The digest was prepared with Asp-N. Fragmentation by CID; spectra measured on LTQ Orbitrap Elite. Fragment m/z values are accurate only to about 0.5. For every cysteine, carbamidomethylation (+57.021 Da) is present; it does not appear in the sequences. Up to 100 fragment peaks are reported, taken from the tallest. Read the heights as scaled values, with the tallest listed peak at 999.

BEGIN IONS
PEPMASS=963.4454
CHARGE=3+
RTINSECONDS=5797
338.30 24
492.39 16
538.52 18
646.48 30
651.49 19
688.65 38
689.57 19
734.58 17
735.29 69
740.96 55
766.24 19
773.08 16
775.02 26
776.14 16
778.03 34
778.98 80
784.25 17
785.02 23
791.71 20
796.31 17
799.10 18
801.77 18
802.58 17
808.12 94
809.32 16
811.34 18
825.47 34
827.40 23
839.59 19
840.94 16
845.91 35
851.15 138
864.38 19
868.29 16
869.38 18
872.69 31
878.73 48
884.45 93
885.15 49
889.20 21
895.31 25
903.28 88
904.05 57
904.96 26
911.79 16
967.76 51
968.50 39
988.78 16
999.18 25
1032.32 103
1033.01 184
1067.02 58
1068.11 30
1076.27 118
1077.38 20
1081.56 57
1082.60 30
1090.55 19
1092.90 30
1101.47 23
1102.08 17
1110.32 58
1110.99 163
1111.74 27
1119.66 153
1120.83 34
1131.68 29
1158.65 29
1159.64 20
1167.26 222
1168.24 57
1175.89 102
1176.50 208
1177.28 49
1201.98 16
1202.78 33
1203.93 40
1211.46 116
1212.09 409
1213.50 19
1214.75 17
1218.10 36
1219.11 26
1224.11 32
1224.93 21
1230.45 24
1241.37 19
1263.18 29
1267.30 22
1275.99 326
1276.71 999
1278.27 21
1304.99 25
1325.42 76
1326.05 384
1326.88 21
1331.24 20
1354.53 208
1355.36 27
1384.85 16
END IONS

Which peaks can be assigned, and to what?
  338.30 y3
  808.12 b21³⁺
  825.47 y8
  845.91 b14²⁺
  851.15 b22³⁺
  884.45 b23³⁺
  903.28 b15²⁺ or b24³⁺
  1032.32 b17²⁺
  1076.27 b18²⁺
  1081.56 b9
  1082.60 b9+i
  1110.99 b19-NH3²⁺ or b19-H2O²⁺
  1119.66 b19²⁺
  1167.26 b20-H2O²⁺
  1176.50 b20²⁺
  1211.46 b21²⁺
  1275.99 b22²⁺
  1326.05 b23²⁺
  1354.53 b24²⁺

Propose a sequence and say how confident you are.
DTIIHWEGEPINREDEESSLAEVGY (firm, 99%)